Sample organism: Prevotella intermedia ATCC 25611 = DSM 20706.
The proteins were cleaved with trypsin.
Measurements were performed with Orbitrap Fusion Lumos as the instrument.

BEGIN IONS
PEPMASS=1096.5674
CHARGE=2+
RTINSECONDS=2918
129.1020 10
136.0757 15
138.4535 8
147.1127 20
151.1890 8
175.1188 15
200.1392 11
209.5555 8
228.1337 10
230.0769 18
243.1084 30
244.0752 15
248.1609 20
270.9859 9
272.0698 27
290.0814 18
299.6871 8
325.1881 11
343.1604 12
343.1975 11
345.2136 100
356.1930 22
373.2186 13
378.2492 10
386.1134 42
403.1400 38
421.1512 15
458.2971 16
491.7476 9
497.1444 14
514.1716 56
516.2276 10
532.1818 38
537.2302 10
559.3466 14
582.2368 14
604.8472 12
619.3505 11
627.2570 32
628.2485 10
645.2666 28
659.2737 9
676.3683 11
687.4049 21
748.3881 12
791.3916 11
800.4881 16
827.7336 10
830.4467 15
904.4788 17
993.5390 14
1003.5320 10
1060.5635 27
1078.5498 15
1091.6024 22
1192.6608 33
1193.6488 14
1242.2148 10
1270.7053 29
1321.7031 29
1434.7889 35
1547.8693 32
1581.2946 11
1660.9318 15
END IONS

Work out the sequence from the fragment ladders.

Neutral precursor mass: 2191.120 Da, from m/z 1096.5674 at charge 2+.

With water plus a proton (19.018) as the starting point, the y ladder from the C-terminus reads:
y1 147.1127: +128.0949 = K
y2 248.1609: +101.0482 = T
y3 345.2136: +97.0527 = P
y4 458.2971: +113.0835 = L/I
y5 559.3466: +101.0495 = T
y6 687.4049: +128.0583 = Q
y7 800.4881: +113.0832 = L/I
y? 1091.6024: +291.1143 = a gap that fits Q + Y (order open)
y? 1192.6608: +101.0584 = T
y? 1321.7031: +129.0423 = E
y? 1434.7889: +113.0858 = L/I
y? 1547.8693: +113.0804 = L/I
Gap between the last y ion and the whole peptide (MH+): 644.26 = a stretch that the mass alone does not identify

b series read N-terminus first; origin at a proton (1.007):
b2 290.0814: +289.0741 = a gap that fits C(+57.02) + E (order open)
b4 532.1818: +242.1004 = a gap that fits N + Q (order open)
b5 645.2666: +113.0848 = L/I

From these steps alone: [gap 289.0741][gap 242.1004]LLLET[gap 291.1143]LQTLPTK. Leu and Ile weigh the same, so both are written L.

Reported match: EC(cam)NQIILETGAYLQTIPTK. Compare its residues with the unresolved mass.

289.0741 = EC(cam) (calculated 289.073)
242.1004 = NQ (calculated 242.102)
291.1143 = GAY (calculated 291.122)
Its calculated mass is 2191.119 Da, and the precursor gives 2191.120.

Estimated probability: 99%
Peaks accounted for: [(129.1020, "y1-H2O"), (136.0757, "imm. Y"), (147.1127, "y1"), (243.1084, "NQ internal"), (248.1609, "y2"), (272.0698, "b2-H2O"), (290.0814, "b2"), (325.1881, "LQT-H2O internal"), (343.1975, "LQT internal"), (345.2136, "y3"), (356.1930, "NQI internal"), (386.1134, "b3-H2O"), (403.1400, "C(cam)NQ internal"), (458.2971, "y4"), (514.1716, "b4-H2O"), (516.2276, "C(cam)NQI internal"), (532.1818, "b4"), (559.3466, "y5"), (627.2570, "b5-H2O"), (645.2666, "b5"), (687.4049, "y6"), (800.4881, "y7"), (1091.6024, "y10"), (1192.6608, "y11"), (1321.7031, "y12"), (1434.7889, "y13"), (1547.8693, "y14")]